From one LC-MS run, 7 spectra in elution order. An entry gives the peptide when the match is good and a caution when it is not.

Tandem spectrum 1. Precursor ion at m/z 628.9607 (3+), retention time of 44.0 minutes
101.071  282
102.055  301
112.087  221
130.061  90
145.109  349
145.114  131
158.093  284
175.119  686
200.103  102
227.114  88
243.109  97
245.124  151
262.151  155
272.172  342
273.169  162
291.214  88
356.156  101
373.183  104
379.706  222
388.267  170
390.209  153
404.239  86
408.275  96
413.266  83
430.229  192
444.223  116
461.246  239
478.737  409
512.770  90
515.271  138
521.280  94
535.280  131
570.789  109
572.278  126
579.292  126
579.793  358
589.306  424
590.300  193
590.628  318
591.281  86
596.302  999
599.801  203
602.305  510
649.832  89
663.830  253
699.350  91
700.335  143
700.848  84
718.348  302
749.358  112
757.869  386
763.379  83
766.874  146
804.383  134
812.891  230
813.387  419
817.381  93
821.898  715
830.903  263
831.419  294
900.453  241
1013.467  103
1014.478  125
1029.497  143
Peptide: (itraq4)-QNQSRES(ph)LEQAQSR (98%)
Formula: C68[13C]3H122N26[15N]O31P
Precursor mass error: -0.3 ppm
Explained peaks: 175.119 [y1]; 262.151 [y2]; 390.209 [y3]; 461.246 [y4]; 589.306 [y5]; 718.348 [y6]; 273.169 [b1]; 515.271 [b3]; 602.305 [b4]; 379.706 [b5^2]; 444.223 [b6^2]; 158.093 [y1-NH3]; 245.124 [y2-NH3]; 373.183 [y3-NH3]; 572.278 [y5-NH3]; 700.335 [y6-H2O]; 900.453 [y8-H3PO4]; 1029.497 [y9-H3PO4]; 700.848 [y12-H3PO4^2]; 757.869 [y13-H3PO4^2]; 478.737 [b7-H3PO4^2]; 535.280 [b8-H3PO4^2]; 599.801 [b9-H3PO4^2]; 663.830 [b10-H3PO4^2]; 699.350 [b11-H3PO4^2]; 763.379 [b12-H3PO4^2]; 596.302 [prec-H3PO4^3]; 200.103 [internal QA]; 243.109 [internal NQ]; 101.071 [Imm-Q]; 102.055 [Imm-E]; 112.087 [Imm-R-NH3]; 145.109 [cleaved tag]

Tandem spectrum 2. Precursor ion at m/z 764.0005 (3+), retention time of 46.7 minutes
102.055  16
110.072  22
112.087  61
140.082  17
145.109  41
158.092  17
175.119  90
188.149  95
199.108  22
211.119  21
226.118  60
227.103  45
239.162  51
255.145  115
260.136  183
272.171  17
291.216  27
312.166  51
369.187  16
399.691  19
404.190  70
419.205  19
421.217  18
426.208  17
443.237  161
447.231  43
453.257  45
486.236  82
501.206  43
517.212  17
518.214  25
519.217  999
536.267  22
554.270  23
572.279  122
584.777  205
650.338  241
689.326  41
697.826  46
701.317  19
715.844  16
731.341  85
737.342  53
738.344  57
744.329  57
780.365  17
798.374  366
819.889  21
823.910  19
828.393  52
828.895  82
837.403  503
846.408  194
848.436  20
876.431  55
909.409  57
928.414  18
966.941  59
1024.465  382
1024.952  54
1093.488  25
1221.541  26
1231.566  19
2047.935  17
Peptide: (itraq4)-DSGDPQARQS(ph)PEPEEGGGPR (99%)
Formula: C86[13C]3H141N29[15N]O39P
Precursor mass error: +0.7 ppm
Explained peaks: 175.119 [y1]; 272.171 [y2]; 443.237 [y5]; 572.279 [y6]; 701.317 [y7]; 798.374 [y8]; 399.691 [y8^2]; 1024.465 [y10]; 260.136 [b1]; 404.190 [b3]; 519.217 [b4]; 744.329 [b6]; 486.236 [b8^2]; 158.092 [y1-NH3]; 255.145 [y2-NH3]; 312.166 [y3-NH3]; 369.187 [y4-NH3]; 426.208 [y5-NH3]; 554.270 [y6-H2O]; 780.365 [y8-H2O]; 909.409 [y9-H2O]; 1093.488 [y11-H3PO4]; 1221.541 [y12-H3PO4]; 689.326 [y13-H3PO4^2]; 837.403 [y16-H3PO4^2]; 966.941 [y19-H3PO4^2]; 501.206 [b4-H2O]; 584.777 [b10-H3PO4^2]; 697.826 [b12-H3PO4^2]; 731.341 [prec-H3PO4^3]; 199.108 [internal PE-CO]; 226.118 [internal PQ]; 227.103 [internal PE]; 453.257 [internal PQAR]; 102.055 [Imm-E]; 112.087 [Imm-R-NH3]; 145.109 [cleaved tag]

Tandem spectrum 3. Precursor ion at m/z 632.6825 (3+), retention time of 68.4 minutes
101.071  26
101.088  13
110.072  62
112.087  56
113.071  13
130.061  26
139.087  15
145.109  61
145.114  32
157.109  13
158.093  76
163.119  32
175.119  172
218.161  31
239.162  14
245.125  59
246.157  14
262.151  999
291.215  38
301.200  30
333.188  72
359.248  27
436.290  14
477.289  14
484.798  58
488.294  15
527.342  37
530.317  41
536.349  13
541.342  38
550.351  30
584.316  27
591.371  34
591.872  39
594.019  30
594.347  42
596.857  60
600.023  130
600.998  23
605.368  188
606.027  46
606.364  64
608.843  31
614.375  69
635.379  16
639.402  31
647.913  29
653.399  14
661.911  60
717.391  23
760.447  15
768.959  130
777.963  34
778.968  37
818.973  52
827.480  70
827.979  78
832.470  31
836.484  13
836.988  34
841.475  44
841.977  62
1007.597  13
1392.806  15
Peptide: (itraq4)-TQRPK(itraq4)S(ph)LQLVDSR (99%)
Formula: C72[13C]6H139N24[15N]2O26P
Precursor mass error: +1.2 ppm
Explained peaks: 175.119 [y1]; 262.151 [y2]; 717.391 [y6]; 246.157 [b1]; 530.317 [b3]; 157.109 [y1-H2O]; 158.093 [y1-NH3]; 245.125 [y2-NH3]; 484.798 [b6-H3PO4^2]; 541.342 [b7-H3PO4^2]; 605.368 [b8-H3PO4^2]; 661.911 [b9-H3PO4^2]; 768.959 [b11-H3PO4^2]; 218.161 [a1]; 600.023 [prec-H3PO4^3]; 101.071 [Imm-Q]; 112.087 [Imm-R-NH3]; 145.109 [cleaved tag]

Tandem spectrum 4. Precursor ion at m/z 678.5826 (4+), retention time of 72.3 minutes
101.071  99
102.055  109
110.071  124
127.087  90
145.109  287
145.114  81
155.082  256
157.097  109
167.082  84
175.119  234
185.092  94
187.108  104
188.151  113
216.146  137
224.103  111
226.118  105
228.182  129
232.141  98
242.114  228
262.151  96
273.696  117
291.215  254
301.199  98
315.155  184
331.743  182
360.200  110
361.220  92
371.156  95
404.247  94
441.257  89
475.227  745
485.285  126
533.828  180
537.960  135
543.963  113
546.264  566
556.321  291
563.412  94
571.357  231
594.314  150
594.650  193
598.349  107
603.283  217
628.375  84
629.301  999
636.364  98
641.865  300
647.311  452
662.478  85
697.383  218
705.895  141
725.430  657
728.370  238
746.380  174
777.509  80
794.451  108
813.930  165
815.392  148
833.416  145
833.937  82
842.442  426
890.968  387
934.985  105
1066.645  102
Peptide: (itraq4)-SQDATVSPGSEQSEK(itraq4)S(ph)PGPIVSR (99%)
Formula: C104[13C]6H184N31[15N]2O44P
Precursor mass error: -1.5 ppm
Explained peaks: 175.119 [y1]; 262.151 [y2]; 361.220 [y3]; 571.357 [y5]; 628.375 [y6]; 725.430 [y7]; 232.141 [b1]; 360.200 [b2]; 475.227 [b3]; 546.264 [b4]; 647.311 [b5]; 746.380 [b6]; 833.416 [b7]; 794.451 [y8-H3PO4]; 1066.645 [y9-H3PO4]; 533.828 [y9-H3PO4^2]; 598.349 [y10-H3PO4^2]; 641.865 [y11-H3PO4^2]; 705.895 [y12-H3PO4^2]; 813.930 [y14-H3PO4^2]; 842.442 [y15-H3PO4^2]; 890.968 [y16-H3PO4^2]; 629.301 [b5-H2O]; 728.370 [b6-H2O]; 127.087 [internal PG-CO]; 155.082 [internal PG]; 157.097 [internal SP-CO]; 167.082 [internal SP-H2O]; 185.092 [internal SP]; 187.108 [internal VS]; 224.103 [internal SPG-H2O]; 242.114 [internal SPG]; 371.156 [internal PGSE]; 101.071 [Imm-Q]; 102.055 [Imm-E]; 145.109 [cleaved tag]

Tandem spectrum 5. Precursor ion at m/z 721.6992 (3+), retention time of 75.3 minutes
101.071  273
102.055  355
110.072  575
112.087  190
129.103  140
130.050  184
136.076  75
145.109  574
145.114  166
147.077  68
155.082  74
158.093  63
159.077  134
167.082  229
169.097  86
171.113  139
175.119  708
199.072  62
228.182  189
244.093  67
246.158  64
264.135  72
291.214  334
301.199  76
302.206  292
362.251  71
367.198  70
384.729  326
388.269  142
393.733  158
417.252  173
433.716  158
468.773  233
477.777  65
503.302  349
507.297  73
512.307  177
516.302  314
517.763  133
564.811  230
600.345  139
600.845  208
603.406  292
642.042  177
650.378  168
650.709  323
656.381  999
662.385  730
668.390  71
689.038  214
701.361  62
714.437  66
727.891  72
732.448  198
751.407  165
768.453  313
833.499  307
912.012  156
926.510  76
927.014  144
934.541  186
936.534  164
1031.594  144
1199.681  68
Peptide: (itraq4)-VIRS(ph)ADVS(ph)PTTEGVK(itraq4)R (99%)
Formula: C80[13C]6H153N25[15N]2O33P2
Precursor mass error: +0.8 ppm
Explained peaks: 175.119 [y1]; 603.406 [y4]; 302.206 [y4^2]; 732.448 [y5]; 833.499 [y6]; 417.252 [y6^2]; 934.541 [y7]; 1031.594 [y8]; 516.302 [y8^2]; 433.716 [b6^2]; 158.093 [y1-NH3]; 714.437 [y5-H2O]; 507.297 [y8-H2O^2]; 1199.681 [y10-H3PO4]; 600.345 [y10-H3PO4^2]; 367.198 [b5-H2O^2]; 768.453 [b6-H3PO4]; 384.729 [b6-H3PO4^2]; 517.763 [b8-H3PO4^2]; 689.038 [prec-H3PO4^3]; 102.055 [Imm-E]; 112.087 [Imm-R-NH3]; 145.109 [cleaved tag]

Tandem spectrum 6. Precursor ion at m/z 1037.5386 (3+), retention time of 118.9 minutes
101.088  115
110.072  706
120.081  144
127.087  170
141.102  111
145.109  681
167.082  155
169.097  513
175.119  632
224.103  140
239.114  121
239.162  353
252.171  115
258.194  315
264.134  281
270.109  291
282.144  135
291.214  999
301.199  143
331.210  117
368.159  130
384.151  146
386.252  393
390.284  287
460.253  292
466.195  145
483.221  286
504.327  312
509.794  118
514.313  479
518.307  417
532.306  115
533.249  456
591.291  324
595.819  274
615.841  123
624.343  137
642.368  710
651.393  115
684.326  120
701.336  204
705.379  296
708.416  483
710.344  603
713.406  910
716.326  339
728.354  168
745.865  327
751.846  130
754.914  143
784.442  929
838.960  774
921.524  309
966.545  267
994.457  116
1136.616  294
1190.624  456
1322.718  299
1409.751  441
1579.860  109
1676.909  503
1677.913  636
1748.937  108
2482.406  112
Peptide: (itraq4)-LQQQAALS(ph)PTTAPAVSSVSK(itraq4)QETIMR (98%)
Formula: C124[13C]6H225N36[15N]2O45PS
Precursor mass error: -4.7 ppm
Explained peaks: 175.119 [y1]; 1136.616 [y8]; 1322.718 [y10]; 1409.751 [y11]; 705.379 [y11^2]; 754.914 [y12^2]; 1579.860 [y13]; 1676.909 [y14]; 838.960 [y14^2]; 258.194 [b1]; 386.252 [b2]; 514.313 [b3]; 642.368 [b4]; 713.406 [b5]; 784.442 [b6]; 966.545 [b8-H3PO4]; 145.109 [cleaved tag]; 1677.913 [y14 13C]

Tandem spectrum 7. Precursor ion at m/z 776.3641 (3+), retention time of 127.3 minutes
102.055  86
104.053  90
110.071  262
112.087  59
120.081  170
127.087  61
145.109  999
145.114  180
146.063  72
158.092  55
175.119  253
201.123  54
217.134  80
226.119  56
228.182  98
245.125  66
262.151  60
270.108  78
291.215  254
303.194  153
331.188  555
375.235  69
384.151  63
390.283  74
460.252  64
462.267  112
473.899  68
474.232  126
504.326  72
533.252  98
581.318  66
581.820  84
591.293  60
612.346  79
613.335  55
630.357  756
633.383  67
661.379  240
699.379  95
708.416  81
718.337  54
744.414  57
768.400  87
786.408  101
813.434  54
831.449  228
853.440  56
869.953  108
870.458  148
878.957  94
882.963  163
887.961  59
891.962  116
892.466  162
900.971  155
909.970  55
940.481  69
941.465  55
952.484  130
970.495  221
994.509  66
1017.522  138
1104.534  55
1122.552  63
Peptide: (itraq4)-WPFSGK(itraq4)TS(ph)PSSS(ph)PASLSR (65%); or (itraq4)-WPFS(ph)GK(itraq4)TSPSSS(ph)PASLSR (20%); or (itraq4)-WPFSGK(itraq4)T(ph)SPSSS(ph)PASLSR (5%)
Explained peaks, taking the likeliest candidate: 175.119 [y1]; 262.151 [y2]; 375.235 [y3]; 462.267 [y4]; 630.357 [y6]; 331.188 [b1]; 158.092 [y1-NH3]; 245.125 [y2-NH3]; 612.346 [y6-H2O]; 613.335 [y6-NH3]; 699.379 [y7-H3PO4]; 786.408 [y8-H3PO4]; 970.495 [y10-H3PO4]; 581.318 [b8-H3PO4^2]; 303.194 [a1]; 661.379 [internal PFSGK(itraq4)]; 112.087 [Imm-R-NH3]; 120.081 [Imm-F]; 145.109 [cleaved tag]; 581.820 [b8-H3PO4^2 13C]

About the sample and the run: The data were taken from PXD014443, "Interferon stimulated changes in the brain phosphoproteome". The sample comes from Mus musculus. Recorded for this sample: material: primary astrocytes; extract: singly phosphorylated peptides; fraction: 2. Proteins were digested with trypsin. Measurements were performed with Q Exactive as the instrument.